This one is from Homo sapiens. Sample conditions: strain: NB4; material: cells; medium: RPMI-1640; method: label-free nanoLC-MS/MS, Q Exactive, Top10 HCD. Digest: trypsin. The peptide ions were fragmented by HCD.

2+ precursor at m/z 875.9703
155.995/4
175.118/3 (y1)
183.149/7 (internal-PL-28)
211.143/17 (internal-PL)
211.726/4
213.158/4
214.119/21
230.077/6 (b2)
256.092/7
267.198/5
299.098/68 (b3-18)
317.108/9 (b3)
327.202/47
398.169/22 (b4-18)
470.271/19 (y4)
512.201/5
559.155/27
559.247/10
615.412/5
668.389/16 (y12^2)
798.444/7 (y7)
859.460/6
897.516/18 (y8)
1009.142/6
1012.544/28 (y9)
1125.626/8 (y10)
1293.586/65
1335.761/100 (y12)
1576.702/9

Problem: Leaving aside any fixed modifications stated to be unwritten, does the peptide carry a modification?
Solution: Yes, record carbamylation on the N-terminus.

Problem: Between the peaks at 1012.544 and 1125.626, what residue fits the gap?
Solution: The gap amounts to 113.082; the matching residue is leucine or isoleucine (L/I) at residue mass 113.084.

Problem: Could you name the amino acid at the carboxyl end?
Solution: Arginine, written R.

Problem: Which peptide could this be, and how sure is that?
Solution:
1. [+43.0058]-DASVPLIDVTNLPTPR - 99%

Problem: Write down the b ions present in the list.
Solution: b2 and b3.

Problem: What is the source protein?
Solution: Exocyst complex component 4 (EXOC4, Q96A65), residues 224 to 239.

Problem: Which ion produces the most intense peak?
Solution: Ion y12 is the peak at m/z 1335.761: the last 12 residues (PLIDVTNLPTPR), charge 1+.